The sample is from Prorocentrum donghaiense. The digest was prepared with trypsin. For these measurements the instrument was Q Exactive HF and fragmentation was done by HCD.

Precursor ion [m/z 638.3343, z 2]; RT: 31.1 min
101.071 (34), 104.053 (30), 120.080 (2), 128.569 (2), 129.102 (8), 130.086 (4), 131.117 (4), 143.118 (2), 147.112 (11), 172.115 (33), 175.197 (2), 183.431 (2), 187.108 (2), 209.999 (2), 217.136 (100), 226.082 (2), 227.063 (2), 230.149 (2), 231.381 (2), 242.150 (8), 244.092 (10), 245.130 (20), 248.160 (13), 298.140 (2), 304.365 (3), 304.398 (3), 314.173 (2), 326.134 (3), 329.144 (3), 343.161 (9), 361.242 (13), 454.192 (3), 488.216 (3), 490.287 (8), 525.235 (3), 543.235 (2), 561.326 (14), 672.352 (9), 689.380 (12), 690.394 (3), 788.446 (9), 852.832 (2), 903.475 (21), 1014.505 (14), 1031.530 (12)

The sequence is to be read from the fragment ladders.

A neutral mass of 1274.654 Da follows from the precursor at m/z 638.3343 with charge 2+.

y series read C-terminus first; origin at water plus a proton (19.018):
y1 147.112: +128.094 = K
y2 248.160: +101.048 = T
y3 361.242: +113.082 = L/I
y4 490.287: +129.045 = E
y5 561.326: +71.039 = A
y6 689.380: +128.054 = Q
y7 788.446: +99.066 = V
y8 903.475: +115.029 = D
y9 1031.530: +128.055 = Q
Whole peptide (MH+) minus the last y ion: 244.13 = maybe F + P, or L/I + M; order not shown

With a proton (1.007) as the starting point, the b ladder from the N-terminus reads:
b2 245.130: +244.123 = maybe F + P, or L/I + M; order not shown
b4 488.216: +243.086 = maybe D + Q, or E + N, or G + W; order not shown

From these steps alone: <gap 244.123>QDVQAELTK. L stands for leucine or isoleucine, which have the same mass.

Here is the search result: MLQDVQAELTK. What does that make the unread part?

ML weighs 244.125, for the gap of 244.123.
The whole peptide comes to 1274.654 Da, against 1274.654 measured.

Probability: 0.99
Peaks accounted for: 147.112 y1 | 248.160 y2 | 361.242 y3 | 490.287 y4 | 561.326 y5 | 689.380 y6 | 788.446 y7 | 903.475 y8 | 1031.530 y9 | 245.130 b2 | 488.216 b4 | 129.102 y1-H2O | 130.086 y1-NH3 | 230.149 y2-H2O | 672.352 y6-NH3 | 1014.505 y9-NH3 | 217.136 a2 | 242.150 LQ internal | 244.092 QD internal | 314.173 AEL internal | 329.144 QAE internal | 343.161 QDV internal | 101.071 Q immonium | 104.053 M immonium